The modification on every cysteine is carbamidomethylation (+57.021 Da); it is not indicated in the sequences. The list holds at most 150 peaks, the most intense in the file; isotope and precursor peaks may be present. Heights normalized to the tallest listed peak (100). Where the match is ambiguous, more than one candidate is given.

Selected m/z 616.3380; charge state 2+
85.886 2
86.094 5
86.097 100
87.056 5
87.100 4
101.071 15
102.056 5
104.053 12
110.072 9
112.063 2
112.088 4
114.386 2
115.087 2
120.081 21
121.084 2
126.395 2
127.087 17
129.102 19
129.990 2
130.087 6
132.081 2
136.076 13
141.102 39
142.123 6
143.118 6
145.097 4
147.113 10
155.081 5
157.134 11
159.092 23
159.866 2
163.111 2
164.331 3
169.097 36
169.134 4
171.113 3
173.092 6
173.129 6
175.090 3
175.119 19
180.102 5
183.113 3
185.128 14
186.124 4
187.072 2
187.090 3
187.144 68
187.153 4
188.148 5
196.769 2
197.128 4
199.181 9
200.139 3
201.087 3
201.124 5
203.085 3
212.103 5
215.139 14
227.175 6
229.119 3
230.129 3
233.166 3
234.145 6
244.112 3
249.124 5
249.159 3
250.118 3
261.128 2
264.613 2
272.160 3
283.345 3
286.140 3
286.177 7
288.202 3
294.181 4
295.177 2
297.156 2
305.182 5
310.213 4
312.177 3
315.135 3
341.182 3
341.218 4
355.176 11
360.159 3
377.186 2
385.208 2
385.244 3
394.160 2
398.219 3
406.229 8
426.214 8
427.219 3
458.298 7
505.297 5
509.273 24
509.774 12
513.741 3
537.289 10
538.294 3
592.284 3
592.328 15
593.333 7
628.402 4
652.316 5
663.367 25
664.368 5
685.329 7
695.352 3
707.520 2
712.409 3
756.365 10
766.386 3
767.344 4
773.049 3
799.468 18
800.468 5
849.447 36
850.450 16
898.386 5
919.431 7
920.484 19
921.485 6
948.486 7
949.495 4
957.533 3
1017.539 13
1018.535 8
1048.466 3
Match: TIPAWASVTASK (0.99)
Modifications: none | Calculated mass: 1230.6608 Da | Error: +0.5 ppm | Backbone bonds with an ion: 10 of 11 | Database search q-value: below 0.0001 | Source protein: Heterochromatin protein 1-binding protein 3 (A0A8C4NHR9) | Protein positions: 101-112 | Taxon: Dicentrarchus labrax
Marked peaks: Imm-L/I at 86.097, Imm-L/I 13C at 87.100, y1-H2O at 129.102, y1-NH3 at 130.087, int. PA-CO at 141.102, int. TA-CO at 145.097, y1 at 147.113, int. TA-H2O at 155.081, Imm-W at 159.092, int. PA at 169.097, int. TA at 173.092, int. VT-CO at 173.129, int. VT-H2O at 183.113, a2 at 187.144, a2 13C at 188.148, b2-H2O at 197.128, int. VT at 201.124, b2 at 215.139, y2 at 234.145, int. VTA at 272.160, b3-H2O at 294.181, y3 at 305.182, int. PAW at 355.176, y4 at 406.229, int. PAWA at 426.214, int. PAWA 13C at 427.219, y5 at 505.297, y10^2+ at 509.273, y10^2+ 13C at 509.774, y6 at 592.328, y6 13C at 593.333, y7 at 663.367, y7 13C at 664.368, y8 at 849.447, y8 13C at 850.450, y9 at 920.484, y9 13C at 921.485, y10 at 1017.539, y10 13C at 1018.535

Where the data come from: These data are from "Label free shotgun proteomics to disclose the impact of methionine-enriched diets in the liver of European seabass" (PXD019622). The sample is from Dicentrarchus labrax. Experimental condition: material: liver; time: 85 days of feeding. The sample was digested using trypsin. The spectra were recorded on Q Exactive.